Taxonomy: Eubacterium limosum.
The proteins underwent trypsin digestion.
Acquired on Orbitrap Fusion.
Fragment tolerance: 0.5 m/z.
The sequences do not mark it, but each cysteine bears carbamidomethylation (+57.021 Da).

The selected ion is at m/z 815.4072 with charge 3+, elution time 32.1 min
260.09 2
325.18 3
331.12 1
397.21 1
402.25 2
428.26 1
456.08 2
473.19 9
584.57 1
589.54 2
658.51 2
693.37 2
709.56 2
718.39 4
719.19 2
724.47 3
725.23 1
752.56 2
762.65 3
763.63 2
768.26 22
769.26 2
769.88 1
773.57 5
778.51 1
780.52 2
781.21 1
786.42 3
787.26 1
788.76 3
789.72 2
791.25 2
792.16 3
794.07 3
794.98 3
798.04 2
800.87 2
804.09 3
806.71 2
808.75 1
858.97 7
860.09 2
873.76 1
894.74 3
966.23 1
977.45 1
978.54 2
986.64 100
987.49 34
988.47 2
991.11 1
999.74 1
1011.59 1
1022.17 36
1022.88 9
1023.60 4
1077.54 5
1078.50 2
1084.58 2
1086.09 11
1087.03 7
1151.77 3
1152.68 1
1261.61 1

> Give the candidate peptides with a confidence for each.
AAMQAPSAGNQRPWEFIVVEDK
Confidence: 99%

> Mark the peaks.
y8	978.54
y12 2+	773.57
y14 2+	858.97
y15 2+	894.74
y17 2+	986.64
y18 2+	1022.17
y19 2+	1086.09
y20 2+	1151.77
b5	473.19
y20 3+ or b9-NH3	768.26

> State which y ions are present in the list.
y8, y12, y14, y15, y17, y18, y19 and y20.

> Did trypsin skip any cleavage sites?
None were missed.

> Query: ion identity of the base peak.
m/z 986.64 is due to y17 2+, that is, the last 17 residues (PSAGNQRPWEFIVVEDK), charge 2+.

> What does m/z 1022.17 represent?
The peak at m/z 1022.17 is assigned to y18 2+, which represents the last 18 residues (APSAGNQRPWEFIVVEDK), charge 2+.